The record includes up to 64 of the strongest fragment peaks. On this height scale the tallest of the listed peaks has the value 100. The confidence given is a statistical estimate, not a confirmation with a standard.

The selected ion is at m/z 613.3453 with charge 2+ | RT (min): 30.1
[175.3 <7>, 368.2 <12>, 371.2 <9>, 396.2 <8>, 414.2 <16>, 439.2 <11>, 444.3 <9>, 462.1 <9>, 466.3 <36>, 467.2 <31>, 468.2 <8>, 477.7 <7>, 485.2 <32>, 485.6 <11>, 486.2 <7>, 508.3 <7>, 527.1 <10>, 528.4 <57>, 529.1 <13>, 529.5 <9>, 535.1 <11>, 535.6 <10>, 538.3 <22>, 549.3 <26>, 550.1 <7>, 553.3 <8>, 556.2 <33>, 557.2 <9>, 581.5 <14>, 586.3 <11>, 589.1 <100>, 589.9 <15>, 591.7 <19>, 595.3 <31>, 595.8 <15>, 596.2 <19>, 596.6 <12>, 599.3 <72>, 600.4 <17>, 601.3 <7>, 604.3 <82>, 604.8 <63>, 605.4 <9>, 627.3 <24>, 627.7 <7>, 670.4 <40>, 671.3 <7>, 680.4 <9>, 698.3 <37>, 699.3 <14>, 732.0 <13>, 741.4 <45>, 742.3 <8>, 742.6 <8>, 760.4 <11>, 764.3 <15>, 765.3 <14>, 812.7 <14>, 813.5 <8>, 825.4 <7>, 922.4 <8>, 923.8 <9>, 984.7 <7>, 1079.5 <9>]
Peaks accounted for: 528.4: y6 | 599.3: y7 +A | 670.4: y8 +A | 741.4: y9 +A | 371.2: y9^2+ | 414.2: b5 | 485.2: b6 +A | 556.2: b7 +A | 627.3: b8 +A | 698.3: b9 +A | 1079.5: b14 | 396.2: b5-H2O | 538.3: b7-H2O | 680.4: b9-H2O | 604.3: p-H2O^2+ | 557.2: b7 isotope | 600.4: y7 isotope | 671.3: y8 isotope | 699.3: b9 isotope | 742.3: y9 isotope
Sequence: AVAATAAAAPAAAAK
Conf.: 99%
Other possibilities: none close
PTMs: none | Calculated monoisotopic mass: 1224.6826 Da | Bonds covered: 6 of 14 | From protein: Dihydrolipoamide acetyltransferase component of pyruvate dehydrogenase complex (AB1Y20_011740, A0AB34II98) | Taxon: Prymnesium parvum | Measured neutral mass: 1224.676 Da

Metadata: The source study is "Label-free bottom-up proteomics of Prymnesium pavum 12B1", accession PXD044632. Taxon: Prymnesium parvum. Sample conditions: strain: 12B1; material: lyophilized cell pellet; extract: tryptic peptides (urea/SDS lysate). Digestion was done with trypsin. Measured on Orbitrap Fusion (CID). Expect fragment mass errors of up to 0.5 m/z.